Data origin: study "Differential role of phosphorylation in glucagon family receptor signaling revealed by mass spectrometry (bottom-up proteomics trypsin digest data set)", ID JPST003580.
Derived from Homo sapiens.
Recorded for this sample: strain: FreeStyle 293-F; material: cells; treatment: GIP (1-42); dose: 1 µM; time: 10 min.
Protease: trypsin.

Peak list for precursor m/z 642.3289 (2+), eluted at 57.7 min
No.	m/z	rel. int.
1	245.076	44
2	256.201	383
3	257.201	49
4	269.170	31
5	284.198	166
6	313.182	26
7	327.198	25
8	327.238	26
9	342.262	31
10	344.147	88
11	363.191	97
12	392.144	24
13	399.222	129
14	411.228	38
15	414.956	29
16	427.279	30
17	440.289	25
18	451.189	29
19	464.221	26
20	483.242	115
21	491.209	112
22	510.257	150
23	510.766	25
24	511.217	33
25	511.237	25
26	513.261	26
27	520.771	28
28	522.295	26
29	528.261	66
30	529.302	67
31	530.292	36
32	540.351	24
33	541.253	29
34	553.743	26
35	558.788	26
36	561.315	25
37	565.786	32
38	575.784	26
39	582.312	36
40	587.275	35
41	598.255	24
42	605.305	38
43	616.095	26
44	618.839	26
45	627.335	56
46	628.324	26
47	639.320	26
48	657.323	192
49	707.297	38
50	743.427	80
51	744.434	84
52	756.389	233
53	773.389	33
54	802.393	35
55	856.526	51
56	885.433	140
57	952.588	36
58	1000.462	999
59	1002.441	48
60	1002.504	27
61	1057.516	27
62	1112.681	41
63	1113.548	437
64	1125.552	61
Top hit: [+57.0215]-LLDEVFFSEK
Probability correct: 85%
Mods: carbamidomethylation on the N-terminus
Formula: C60H90N12O19
Monoisotopic mass: 1282.6445 Da
Precursor mass error: -1.0 ppm
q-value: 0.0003
Organism: Homo sapiens
Stretches of unproven order: S8-K10
Explained peaks: 245.076: DE internal | 256.201: a2 | 284.198: b2 | 344.147: DEV internal | 363.191: y3 | 399.222: b3 | 510.257: y4 | 511.217: FFSE internal | 528.261: b4 | 627.335: b5 | 639.320: y5-H2O | 657.323: y5 | 756.389: y6 | 885.433: y7 | 1000.462: y8 | 1113.548: y9